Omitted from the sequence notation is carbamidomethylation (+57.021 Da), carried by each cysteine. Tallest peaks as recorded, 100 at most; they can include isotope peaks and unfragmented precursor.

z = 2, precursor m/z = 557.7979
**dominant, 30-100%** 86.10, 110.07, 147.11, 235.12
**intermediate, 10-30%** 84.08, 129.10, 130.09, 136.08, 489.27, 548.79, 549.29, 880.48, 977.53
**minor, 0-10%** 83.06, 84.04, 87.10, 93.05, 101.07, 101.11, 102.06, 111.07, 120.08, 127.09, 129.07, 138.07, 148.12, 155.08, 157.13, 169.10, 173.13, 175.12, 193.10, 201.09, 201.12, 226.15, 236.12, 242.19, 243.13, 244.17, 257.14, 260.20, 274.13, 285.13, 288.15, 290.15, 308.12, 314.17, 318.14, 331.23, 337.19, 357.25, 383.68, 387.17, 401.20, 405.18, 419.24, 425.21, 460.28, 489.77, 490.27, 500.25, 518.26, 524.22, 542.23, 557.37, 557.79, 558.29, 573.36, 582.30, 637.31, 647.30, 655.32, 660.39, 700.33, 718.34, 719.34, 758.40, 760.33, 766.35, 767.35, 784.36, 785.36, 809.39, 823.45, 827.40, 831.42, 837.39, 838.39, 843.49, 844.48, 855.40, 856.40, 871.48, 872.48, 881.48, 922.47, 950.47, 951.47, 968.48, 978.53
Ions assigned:
m/z 147.11: y1 +K
m/z 260.20: y2 +L
m/z 331.23: y3 +A
m/z 460.28: y4 +E
m/z 573.36: y5 +I
m/z 660.39: y6 +S
m/z 823.45: y7 +Y
m/z 880.48: y8 +G
m/z 977.53: y9 +P
m/z 489.27: y9(2+)
m/z 235.12: b2 +HP
m/z 542.23: b5 +GYS
m/z 655.32: b6 +I
m/z 784.36: b7 +E
m/z 855.40: b8 +A
m/z 968.48: b9 +L
m/z 129.10: y1-H2O
m/z 130.09: y1-NH3
m/z 242.19: y2-H2O
m/z 274.13: b3-H2O
m/z 524.22: b5-H2O
m/z 637.31: b6-H2O
m/z 766.35: b7-H2O
m/z 383.68: b7-H2O(2+)
m/z 837.39: b8-H2O
m/z 950.47: b9-H2O
m/z 827.40: a8
m/z 548.79: p-H2O(2+)
m/z 127.09: internal PG-CO
m/z 155.08: internal PG
m/z 173.13: internal SI-CO
m/z 201.09: internal EA
m/z 201.12: internal SI
m/z 243.13: internal IE
m/z 308.12: internal GYS
m/z 314.17: internal IEA
m/z 318.14: internal PGY
m/z 401.20: internal SIEA
m/z 405.18: internal PGYS
m/z 518.26: internal PGYSI
m/z 647.30: internal PGYSIE
m/z 84.04: immonium E-H2O
m/z 84.08: immonium K-NH3
m/z 86.10: immonium L/I
m/z 101.11: immonium K
m/z 102.06: immonium E
m/z 110.07: immonium H
m/z 136.08: immonium Y
m/z 87.10: immonium L/I+i
m/z 111.07: immonium H+i
m/z 148.12: y1+i
m/z 236.12: b2+i
m/z 489.77: y9(2+)+i
m/z 549.29: p-H2O(2+)+i
m/z 767.35: b7-H2O+i
m/z 785.36: b7+i
m/z 838.39: b8-H2O+i
m/z 856.40: b8+i
m/z 881.48: y8+i
m/z 951.47: b9-H2O+i
m/z 978.53: y9+i
Candidate: HPGYSIEALK
Posterior probability: 99%
Calculated mass: 1113.5819 Da; Share of listed intensity explained: 86%; Cleavages seen: 9 of 9; Protein: phosphoserine transaminase (Cthe_0295, A3DC54); Location: 20-29; Species: Acetivibrio thermocellus; Observed mass: 1113.581 Da; Order taken from the database: none
Probably mixed in: HPALYQTTGYDYSR/3 at m/z 557.93, with y1 175.12, b4 419.24, y3 425.21, b5 582.30, y6 760.33

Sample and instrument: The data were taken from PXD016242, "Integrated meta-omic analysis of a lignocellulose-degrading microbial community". Recorded for this sample: organism: SEM1b microbial consortium (Ruminiclostridium thermocellum, Coprothermobacter proteolyticus, Methanothermobacter thermautotrophicus and others); material: cells from culture; medium: spruce cellulose medium; time: 13 h. Proteins were proteolysed with trypsin. Data were collected with HCD fragmentation on Q Exactive.